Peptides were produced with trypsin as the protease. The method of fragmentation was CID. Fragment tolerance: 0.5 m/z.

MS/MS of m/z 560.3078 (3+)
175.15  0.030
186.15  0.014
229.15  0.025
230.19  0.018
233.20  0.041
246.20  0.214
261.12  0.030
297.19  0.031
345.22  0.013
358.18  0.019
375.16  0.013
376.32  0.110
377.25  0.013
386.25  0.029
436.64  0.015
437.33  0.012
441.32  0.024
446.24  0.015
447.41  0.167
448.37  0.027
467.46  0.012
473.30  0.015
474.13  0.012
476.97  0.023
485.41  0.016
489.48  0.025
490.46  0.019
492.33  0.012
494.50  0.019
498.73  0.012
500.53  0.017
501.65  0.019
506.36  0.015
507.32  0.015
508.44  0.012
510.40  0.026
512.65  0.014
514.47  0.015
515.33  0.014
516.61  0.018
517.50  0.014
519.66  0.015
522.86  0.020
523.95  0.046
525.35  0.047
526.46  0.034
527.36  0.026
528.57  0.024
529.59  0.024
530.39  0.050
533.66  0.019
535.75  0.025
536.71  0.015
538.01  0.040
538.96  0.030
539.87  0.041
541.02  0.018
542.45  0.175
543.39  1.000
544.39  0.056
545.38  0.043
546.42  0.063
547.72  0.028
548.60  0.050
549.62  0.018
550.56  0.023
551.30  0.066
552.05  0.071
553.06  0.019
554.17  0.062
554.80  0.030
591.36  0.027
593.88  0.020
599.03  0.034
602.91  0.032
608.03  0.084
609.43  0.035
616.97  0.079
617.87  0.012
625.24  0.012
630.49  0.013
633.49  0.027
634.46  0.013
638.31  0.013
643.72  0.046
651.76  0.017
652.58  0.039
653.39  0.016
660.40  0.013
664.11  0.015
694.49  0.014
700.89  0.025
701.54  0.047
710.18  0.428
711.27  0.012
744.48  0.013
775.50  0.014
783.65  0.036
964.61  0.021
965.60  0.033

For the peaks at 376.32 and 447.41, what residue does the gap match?
They sit 71.09 apart, and that matches alanine (A) (residue mass 71.04).

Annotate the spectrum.
y(1) +K[+229.1629] at 376.32; y(2) +A at 447.41; y(3) +V at 546.42; y(4) +S at 633.49; y(12) 2+ at 710.18; y(13) 2+ +F at 783.65; b(2) +LF at 261.12; b(10) 2+ at 523.95; b(12) 2+ +SV at 616.97; b(6)-H2O at 591.36; b(12)-H2O 2+ at 608.03; a(2) at 233.20; y(1) 13C at 377.25; y(2) 13C at 448.37; y(4) 13C at 634.46

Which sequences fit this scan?
LFGGSFTHQASVAK[+229.1629] (confidence 0.98)

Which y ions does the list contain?
y1, y2, y3, y4, y12 and y13.